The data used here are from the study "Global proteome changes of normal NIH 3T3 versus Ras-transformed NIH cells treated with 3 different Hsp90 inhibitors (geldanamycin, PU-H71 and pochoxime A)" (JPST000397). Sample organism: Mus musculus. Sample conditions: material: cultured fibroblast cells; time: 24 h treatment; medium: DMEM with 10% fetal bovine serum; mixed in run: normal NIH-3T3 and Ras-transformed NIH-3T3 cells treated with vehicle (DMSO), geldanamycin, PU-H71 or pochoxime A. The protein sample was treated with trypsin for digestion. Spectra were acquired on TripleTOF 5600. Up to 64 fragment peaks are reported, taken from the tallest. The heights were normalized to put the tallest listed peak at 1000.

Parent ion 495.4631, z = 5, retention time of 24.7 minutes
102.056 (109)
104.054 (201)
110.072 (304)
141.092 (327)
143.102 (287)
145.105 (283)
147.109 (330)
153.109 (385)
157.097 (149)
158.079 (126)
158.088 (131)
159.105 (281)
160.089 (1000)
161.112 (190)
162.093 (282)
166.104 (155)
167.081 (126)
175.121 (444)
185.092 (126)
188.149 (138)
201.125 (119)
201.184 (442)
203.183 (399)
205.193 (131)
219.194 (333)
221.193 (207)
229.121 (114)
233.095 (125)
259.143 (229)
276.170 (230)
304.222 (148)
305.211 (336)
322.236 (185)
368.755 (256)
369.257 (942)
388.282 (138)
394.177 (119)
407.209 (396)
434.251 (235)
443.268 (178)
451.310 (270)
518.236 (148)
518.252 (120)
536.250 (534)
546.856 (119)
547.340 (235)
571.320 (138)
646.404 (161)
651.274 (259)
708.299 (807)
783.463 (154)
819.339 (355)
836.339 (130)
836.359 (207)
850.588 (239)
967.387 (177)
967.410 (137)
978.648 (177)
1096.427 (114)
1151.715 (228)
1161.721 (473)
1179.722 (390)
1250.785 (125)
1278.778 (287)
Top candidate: (+304.21)-K(+304.21)IQGGSVVEMQGDEMTR
P(correct): 0.99
Formula: C89[13C]14H177N29[15N]2O34S2
Calculated mass: 2472.2926 Da
Precursor mass error: -5.4 ppm
Backbone bonds with an ion: 15 of 16
Protein's organism: Mus musculus
Order taken from the database: none
Matched peaks: 102.056 imm. E; 104.054 imm. M; 175.121 y1; 233.095 int MT; 259.143 y2-NH3; 276.170 y2; 305.211 intact tag; 369.257 b1++; 407.209 y3; 518.236 y4-H2O; 536.250 y4; 546.856 b5++; 651.274 y5; 708.299 y6; 819.339 y7-NH3; 836.359 y7; 850.588 b2; 967.387 y8; 978.648 b3; 1096.427 y9; 1161.721 b6-H2O; 1179.722 b6; 1278.778 b7